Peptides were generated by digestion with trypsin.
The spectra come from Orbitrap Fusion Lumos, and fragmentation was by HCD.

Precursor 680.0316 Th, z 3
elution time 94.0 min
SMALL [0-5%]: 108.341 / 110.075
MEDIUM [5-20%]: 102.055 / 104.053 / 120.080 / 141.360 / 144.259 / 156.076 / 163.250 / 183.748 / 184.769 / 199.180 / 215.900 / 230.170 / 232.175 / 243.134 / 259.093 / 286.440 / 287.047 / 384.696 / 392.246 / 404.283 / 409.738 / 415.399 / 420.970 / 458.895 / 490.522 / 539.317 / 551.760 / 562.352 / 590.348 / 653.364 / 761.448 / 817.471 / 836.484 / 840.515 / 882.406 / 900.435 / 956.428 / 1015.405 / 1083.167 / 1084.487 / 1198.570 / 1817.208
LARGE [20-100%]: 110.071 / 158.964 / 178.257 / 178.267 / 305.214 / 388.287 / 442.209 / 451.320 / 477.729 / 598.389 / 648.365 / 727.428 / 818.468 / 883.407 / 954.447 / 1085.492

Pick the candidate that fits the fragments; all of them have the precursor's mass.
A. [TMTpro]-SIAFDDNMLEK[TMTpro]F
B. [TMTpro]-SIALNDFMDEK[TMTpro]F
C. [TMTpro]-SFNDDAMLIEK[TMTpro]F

C, sequence [TMTpro]-SFNDDAMLIEK[TMTpro]F.

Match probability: 99%
Assignments:
b6: 954.447
b7: 1085.492
b5: 883.407
y3: 727.428
y2: 598.389
intact tag: 305.214
M immonium: 104.053
b8: 1198.570
F immonium: 120.080
y4: 840.515
E immonium: 102.055
b1: 392.246
b2: 539.317
b3: 653.364